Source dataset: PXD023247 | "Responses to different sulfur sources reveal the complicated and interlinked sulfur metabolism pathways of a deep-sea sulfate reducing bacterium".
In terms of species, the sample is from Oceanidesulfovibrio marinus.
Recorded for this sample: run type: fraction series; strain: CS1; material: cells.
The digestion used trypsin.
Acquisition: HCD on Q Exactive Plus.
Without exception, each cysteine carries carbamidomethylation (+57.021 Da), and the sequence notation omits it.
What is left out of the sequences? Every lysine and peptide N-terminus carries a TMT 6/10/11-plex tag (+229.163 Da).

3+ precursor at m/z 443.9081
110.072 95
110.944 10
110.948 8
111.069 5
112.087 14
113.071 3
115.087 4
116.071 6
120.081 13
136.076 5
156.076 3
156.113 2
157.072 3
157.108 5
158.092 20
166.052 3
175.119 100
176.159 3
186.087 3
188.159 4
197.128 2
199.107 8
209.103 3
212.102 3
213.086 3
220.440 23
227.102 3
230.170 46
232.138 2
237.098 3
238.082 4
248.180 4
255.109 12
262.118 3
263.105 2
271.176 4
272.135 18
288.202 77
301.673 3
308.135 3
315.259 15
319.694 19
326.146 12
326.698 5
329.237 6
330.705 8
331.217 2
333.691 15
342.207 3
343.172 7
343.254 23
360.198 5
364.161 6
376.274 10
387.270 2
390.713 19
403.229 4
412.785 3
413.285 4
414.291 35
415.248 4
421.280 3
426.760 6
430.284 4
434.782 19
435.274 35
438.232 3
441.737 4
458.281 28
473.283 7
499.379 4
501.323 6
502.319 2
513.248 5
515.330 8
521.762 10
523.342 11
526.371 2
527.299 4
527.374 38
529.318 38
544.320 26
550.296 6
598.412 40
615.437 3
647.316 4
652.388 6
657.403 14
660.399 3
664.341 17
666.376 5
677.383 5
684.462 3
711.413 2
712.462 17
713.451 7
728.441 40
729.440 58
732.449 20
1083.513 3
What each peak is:
y1 +R	175.119
y2 +I	288.202
y3 +D	403.229
y4 +F	550.296
y5 +N	664.341
b1 +V	329.237
b2 +E	458.281
b3 +A	529.318
b4 +H	666.376
b4(2+)	333.691
b5(2+) +N	390.713
b7(2+) +FD	521.762
y1-H2O	157.108
y1-NH3	158.092
y2-NH3	271.176
y5-NH3	647.316
b7-NH3(2+)	513.248
a2	430.284
a3	501.323
prec-NH3(3+)	438.232
imm(H)	110.072
imm(R-NH3)	112.087
imm(F)	120.081
cleaved tag	230.170
Proposed peptide: VEAHNFDIR (0.99)
Monoisotopic mass: 1328.7040 Da
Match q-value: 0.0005
Protein: Protein translocase subunit SecA (secA, A0A6P1ZP92)
Species: Oceanidesulfovibrio marinus
Order taken from the database: none